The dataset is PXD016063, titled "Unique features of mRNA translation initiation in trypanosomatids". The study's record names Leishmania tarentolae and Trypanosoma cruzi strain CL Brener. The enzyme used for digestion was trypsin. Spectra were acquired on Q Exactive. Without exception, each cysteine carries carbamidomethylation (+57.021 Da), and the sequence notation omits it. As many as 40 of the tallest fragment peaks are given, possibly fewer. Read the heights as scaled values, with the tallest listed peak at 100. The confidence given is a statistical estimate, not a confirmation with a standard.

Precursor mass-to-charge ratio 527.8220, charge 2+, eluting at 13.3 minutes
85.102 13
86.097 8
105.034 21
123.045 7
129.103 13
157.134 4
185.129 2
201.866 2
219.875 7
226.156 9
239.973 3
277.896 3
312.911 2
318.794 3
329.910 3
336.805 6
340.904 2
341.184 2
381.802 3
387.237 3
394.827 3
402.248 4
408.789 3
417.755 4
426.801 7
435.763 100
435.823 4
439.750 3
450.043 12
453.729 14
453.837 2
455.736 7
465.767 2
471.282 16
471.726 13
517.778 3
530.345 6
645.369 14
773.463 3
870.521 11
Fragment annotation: {"Imm-L/I": 86.097, "a2": 157.134, "b2": 185.129, "int. PK": 226.156, "int. PKD": 341.184, "y7(2+)": 387.237, "y4": 402.248, "y8(2+)": 435.763, "y9(2+)": 471.282, "y5": 530.345, "y6": 645.369, "y7": 773.463, "y8": 870.521}
Ranked matches:
1. LAPKDKAVGR 0.99
Mods: none | Matched intensity: 52% | Protein match: 40S ribosomal protein S26 (Tc00.1047053503801.20, Q4CYE4) | Position in protein: 31-40 | Neutral mass: 1053.629 Da | Residues the ladder does not order: A7-R10